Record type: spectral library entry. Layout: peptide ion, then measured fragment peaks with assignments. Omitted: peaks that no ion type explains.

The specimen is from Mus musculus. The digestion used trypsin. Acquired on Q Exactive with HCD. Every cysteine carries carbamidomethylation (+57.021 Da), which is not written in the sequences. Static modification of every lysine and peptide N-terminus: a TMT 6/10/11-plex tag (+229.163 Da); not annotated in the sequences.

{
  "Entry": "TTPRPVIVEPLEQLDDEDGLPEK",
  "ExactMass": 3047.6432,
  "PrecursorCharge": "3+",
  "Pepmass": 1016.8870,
  "peak_list": [[101.071,67,"imm(Q)"],[183.149,67,"internal PL-CO"],[211.143,59,"internal PL"],[230.170,466,"cleaved tag"],[301.689,68,"y3++"],[331.218,65,"b1"],[340.186,61,"internal EPL"],[376.275,375,"y1"],[432.266,49,"b2"],[468.245,59,"internal PLEQ"],[505.317,66,"y2"],[602.370,999,"y3"],[611.871,269,"b9++"],[660.396,192,"b10++"],[716.939,134,"b11++"],[772.474,239,"y5"],[781.460,291,"b12++"],[845.488,280,"b13++"],[887.504,104,"y6"],[902.033,55,"b14++"],[959.545,98,"b15++"],[998.531,41,"y7-H2O"],[1093.688,54,"b8"],[1131.571,70,"y8"],[1139.089,68,"b18++"],[1167.601,102,"b19++"],[1194.738,79,"a9"],[1222.735,237,"b9"],[1246.599,93,"y9"],[1359.680,40,"y10"],[1404.871,50,"a11"],[1432.876,51,"b11"],[1561.913,88,"b12"]]
}
Certainty: 0.98